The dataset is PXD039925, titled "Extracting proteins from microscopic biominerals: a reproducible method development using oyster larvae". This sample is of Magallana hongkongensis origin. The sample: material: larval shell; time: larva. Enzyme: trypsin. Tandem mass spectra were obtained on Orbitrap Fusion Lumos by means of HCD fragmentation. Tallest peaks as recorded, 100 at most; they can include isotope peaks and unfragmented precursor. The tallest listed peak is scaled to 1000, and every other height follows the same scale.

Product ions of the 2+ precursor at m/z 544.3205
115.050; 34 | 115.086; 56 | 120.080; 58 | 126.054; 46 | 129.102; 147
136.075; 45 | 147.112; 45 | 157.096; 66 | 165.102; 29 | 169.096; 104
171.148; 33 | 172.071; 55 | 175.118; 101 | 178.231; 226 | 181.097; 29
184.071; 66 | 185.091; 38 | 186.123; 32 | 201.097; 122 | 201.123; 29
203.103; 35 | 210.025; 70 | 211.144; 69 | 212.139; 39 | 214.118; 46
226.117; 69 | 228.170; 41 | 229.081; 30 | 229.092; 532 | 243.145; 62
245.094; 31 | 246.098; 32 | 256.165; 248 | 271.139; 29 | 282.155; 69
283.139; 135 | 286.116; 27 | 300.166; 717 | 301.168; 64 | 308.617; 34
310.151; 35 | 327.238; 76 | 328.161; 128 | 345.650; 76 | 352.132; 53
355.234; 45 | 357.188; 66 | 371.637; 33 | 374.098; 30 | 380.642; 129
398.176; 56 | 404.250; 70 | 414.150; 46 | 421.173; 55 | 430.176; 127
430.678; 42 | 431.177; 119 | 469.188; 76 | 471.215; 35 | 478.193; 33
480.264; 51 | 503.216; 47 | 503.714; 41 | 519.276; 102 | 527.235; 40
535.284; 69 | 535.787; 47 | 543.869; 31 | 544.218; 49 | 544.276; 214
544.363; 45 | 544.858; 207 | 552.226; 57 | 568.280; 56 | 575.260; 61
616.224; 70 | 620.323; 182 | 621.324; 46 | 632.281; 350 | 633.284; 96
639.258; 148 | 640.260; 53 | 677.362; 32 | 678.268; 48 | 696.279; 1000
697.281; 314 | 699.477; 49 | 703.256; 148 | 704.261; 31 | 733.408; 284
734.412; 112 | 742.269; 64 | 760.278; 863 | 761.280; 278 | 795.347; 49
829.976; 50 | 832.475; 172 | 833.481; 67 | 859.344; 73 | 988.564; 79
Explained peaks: 147.112 -> y1; 404.250 -> y4; 519.276 -> y5; 620.323 -> y6; 733.408 -> y7; 832.475 -> y8; 988.564 -> y10; 157.096 -> b2; 256.165 -> b3; 355.234 -> b4; 129.102 -> a2; 228.170 -> a3; 327.238 -> a4; 621.324 -> y6 iso1; 734.412 -> y7 iso1; 833.481 -> y8 iso1
Peptide: VGVVITDGISK, confident, 99%
Mods: none | Elemental formula: C48H86N12O16 | Mass error: -1.9 ppm | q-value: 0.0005 | Measured neutral mass: 1086.626 Da | Stretches of unproven order: G8-S10